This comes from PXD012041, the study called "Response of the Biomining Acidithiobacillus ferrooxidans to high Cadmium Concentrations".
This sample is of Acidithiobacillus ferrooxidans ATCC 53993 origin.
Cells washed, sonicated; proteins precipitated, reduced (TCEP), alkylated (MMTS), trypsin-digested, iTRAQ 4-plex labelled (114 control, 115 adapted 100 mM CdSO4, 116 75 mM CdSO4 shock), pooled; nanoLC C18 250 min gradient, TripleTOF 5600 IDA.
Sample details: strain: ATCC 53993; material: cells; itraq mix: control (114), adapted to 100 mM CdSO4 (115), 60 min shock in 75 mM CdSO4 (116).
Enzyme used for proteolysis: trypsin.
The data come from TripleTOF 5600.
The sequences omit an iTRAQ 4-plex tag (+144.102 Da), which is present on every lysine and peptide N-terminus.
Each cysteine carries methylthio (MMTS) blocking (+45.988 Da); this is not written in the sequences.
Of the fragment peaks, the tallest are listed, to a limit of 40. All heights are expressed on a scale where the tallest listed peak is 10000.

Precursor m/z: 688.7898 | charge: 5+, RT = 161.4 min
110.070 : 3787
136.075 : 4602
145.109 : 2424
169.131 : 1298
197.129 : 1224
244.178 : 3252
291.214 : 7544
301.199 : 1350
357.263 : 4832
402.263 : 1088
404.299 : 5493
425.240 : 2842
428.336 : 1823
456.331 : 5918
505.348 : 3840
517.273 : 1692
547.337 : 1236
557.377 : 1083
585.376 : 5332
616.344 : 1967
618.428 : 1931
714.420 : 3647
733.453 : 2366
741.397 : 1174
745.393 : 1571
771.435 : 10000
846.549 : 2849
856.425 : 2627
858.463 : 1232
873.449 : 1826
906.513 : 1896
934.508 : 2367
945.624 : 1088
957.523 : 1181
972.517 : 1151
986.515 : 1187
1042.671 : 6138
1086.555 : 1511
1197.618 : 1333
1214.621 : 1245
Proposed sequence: VLVEEGYIQEVKEDVANGHPVLDLTLK [very high, 99%]
Modified residues: only the fixed ones
Monoisotopic mass: 3438.8976 Da
Precursor error: +4.4 ppm
Share of listed intensity explained: 81%
Bonds covered: 15 of 26
Protein's organism: Acidithiobacillus ferrooxidans
Observed mass: 3438.913 Da
Order not shown by the fragments: I8-H19
Explained peaks:
immonium H 110.070
immonium Y 136.075
intact tag 145.109
int. PV 197.129
b1 244.178
y1 291.214
b2 357.263
y2 404.299
int. PVLD 425.240
a3 428.336
b3 456.331
y3 505.348
int. KED 517.273
a4 557.377
b4 585.376
int. VKED 616.344
y4 618.428
b5 714.420
y5 733.453
b6 771.435
y6 846.549
a7 906.513
b7 934.508
y7 945.624
y8 1042.671